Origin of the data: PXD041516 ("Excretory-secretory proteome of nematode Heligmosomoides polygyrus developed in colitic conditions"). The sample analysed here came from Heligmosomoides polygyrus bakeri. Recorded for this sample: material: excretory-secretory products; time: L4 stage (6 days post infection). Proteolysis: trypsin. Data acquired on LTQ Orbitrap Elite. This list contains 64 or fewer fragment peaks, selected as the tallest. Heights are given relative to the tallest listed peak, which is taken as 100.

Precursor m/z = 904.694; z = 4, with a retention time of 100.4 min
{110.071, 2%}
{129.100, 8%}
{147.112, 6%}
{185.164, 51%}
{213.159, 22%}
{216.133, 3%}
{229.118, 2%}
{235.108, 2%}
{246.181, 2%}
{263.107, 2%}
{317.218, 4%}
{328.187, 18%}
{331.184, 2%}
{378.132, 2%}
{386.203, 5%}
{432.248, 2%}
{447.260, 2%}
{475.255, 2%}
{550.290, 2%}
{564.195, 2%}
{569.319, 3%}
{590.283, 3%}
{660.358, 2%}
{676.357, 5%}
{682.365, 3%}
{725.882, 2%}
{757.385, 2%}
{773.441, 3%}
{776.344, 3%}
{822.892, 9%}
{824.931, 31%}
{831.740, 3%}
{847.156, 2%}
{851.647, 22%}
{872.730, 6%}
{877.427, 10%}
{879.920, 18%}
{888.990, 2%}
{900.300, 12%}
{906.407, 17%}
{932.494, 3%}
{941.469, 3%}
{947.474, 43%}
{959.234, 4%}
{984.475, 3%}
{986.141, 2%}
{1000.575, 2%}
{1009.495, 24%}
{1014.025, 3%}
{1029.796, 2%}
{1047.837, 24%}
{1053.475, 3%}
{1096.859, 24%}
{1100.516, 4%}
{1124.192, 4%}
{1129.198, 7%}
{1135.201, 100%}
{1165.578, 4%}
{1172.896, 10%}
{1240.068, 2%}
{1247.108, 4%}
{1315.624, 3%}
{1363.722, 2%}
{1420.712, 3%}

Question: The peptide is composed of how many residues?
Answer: 32 amino acid residues.

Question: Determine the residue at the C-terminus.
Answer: Lysine, symbol K.

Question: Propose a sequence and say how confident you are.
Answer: VIDFDGEPLHYSTDYSKPTSPEHVQIVEDAVK
Match probability: 99%

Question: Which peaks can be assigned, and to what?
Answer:
y1: 147.112
y2: 246.181
y3: 317.218
y4: 432.248
y6: 660.358
y7: 773.441
y9: 1000.575
y10²⁺: 569.319
y12: 1363.722
y12²⁺: 682.365
y13²⁺: 725.882
y15²⁺: 824.931
y15³⁺: 550.290
y17²⁺: 932.494
y18²⁺: 1014.025
y18³⁺: 676.357
y21²⁺: 1165.578
y22²⁺: 1247.108
y22³⁺: 831.740
y23³⁺: 877.427
y25²⁺: 1420.712
y25³⁺: 947.474
y27³⁺: 1009.495
y28³⁺: 1047.837
y29³⁺: 1096.859
y29⁴⁺: 822.892
y30³⁺: 1135.201
y31³⁺: 1172.896
y31⁴⁺: 879.920
b2: 213.159
b3: 328.187
b4: 475.255
b5: 590.283
b7: 776.344
b22²⁺: 1240.068
b23³⁺: 872.730
b26³⁺: 986.141
b29³⁺: 1100.516
b30³⁺: 1124.192
y1-H2O: 129.100
a2: 185.164
a4: 447.260
internal SK: 216.133
internal ID: 229.118
internal DFD: 378.132
immonium H: 110.071